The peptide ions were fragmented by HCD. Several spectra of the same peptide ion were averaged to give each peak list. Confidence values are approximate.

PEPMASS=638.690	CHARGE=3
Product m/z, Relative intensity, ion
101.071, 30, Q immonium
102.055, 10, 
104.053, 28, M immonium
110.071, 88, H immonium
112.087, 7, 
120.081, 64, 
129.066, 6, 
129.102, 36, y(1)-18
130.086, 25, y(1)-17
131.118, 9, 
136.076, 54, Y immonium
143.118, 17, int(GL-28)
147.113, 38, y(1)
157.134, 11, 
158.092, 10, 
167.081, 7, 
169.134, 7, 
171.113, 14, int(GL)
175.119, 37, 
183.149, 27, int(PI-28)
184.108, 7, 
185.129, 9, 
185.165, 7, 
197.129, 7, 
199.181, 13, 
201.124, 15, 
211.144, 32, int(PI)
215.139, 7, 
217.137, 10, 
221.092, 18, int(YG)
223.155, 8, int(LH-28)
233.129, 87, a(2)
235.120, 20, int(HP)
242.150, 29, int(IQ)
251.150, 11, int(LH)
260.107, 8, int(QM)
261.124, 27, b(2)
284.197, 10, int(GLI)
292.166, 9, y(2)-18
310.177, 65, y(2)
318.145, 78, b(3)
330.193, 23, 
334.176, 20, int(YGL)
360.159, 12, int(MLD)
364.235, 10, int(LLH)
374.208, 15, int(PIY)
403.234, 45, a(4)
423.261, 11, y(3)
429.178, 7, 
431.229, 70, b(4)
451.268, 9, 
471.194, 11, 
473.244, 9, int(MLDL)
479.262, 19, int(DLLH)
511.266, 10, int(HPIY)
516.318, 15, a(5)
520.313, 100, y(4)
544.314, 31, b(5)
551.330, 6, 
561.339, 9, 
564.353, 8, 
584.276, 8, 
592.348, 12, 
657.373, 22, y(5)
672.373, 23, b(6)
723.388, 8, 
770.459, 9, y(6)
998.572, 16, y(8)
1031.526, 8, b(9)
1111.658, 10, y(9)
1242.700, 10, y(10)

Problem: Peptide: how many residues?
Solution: 16 amino acid residues.

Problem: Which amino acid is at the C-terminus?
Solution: K, that is, lysine.

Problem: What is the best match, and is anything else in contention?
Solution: PYGLIQMLDLLHPIYK, secure

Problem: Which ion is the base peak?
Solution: What appears at m/z 520.313 is y(4), namely the last 4 residues (PIYK), charge 1+.

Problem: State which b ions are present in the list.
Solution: b2, b3, b4, b5, b6 and b9.

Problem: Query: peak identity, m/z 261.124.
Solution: At m/z 261.124 the ion is b(2), which denotes the first 2 residues (PY), charge 1+.

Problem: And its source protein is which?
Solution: S-adenosylmethionine synthase (metK, P0A817), residues 338 to 353.